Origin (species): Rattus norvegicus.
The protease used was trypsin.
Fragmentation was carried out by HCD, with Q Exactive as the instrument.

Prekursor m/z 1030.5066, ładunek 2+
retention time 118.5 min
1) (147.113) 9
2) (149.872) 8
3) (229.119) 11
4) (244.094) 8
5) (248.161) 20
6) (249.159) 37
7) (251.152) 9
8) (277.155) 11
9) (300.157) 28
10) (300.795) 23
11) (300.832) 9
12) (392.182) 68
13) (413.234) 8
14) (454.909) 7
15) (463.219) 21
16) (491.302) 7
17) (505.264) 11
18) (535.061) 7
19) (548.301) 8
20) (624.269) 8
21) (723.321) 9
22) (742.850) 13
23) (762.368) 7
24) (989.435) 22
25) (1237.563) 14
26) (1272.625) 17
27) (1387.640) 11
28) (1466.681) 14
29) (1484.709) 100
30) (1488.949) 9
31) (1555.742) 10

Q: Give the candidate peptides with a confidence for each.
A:
#1 YIDLAPN[Deamidated]GLLHEVTC[Carbamidomethyl]DTK (98%)

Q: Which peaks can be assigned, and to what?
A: 1484.709 -> y13 | 392.182 -> b3 | 249.159 -> a2 | 300.157 -> internal DLA | 989.435 -> y8 | 248.161 -> y2 | 1272.625 -> y11 | 1466.681 -> y13-18 | 742.850 -> y13(2+) | 229.119 -> internal ID | 505.264 -> b4 | 1387.640 -> y12 | 277.155 -> b2 | 1555.742 -> y14 | 251.152 -> internal LH | 147.113 -> y1 | 624.269 -> y5

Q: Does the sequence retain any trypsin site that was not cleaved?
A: It has none.